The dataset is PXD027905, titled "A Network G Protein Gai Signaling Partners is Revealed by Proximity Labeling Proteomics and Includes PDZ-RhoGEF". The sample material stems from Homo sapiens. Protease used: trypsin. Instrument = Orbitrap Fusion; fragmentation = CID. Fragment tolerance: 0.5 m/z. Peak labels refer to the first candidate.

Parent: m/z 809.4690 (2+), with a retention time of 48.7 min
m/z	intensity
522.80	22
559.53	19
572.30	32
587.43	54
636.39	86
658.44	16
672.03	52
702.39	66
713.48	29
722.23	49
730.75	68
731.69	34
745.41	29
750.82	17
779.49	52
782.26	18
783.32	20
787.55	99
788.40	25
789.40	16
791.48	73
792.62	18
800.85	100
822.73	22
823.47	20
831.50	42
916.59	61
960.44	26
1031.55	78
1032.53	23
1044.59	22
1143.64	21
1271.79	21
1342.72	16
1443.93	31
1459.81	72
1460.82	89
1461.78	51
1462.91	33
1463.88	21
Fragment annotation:
ion	m/z
b5 2+	522.80
a1	559.53
b1	587.43
b7 2+	636.39
b2	658.44
b8 2+	672.03
y6	702.39
b3	787.55
b3 M+1	788.40
parent-H2O 2+	800.85
y7	831.50
b4	916.59
y8	960.44
y9	1031.55
y9 M+1	1032.53
b5	1044.59
b6	1143.64
b7	1271.79
b8	1342.72
b9	1443.93
Putative peptide: [TMT6plex]-K[TMT6plex]AEEQVQATR (0.99)
Theoretical neutral mass: 1616.9252 Da | Bond coverage: 9 of 9 | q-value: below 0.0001 | Protein: Tax1-binding protein 1 (TAX1BP1, Q86VP1) | Residues: 358-367 | Order not shown by the fragments: none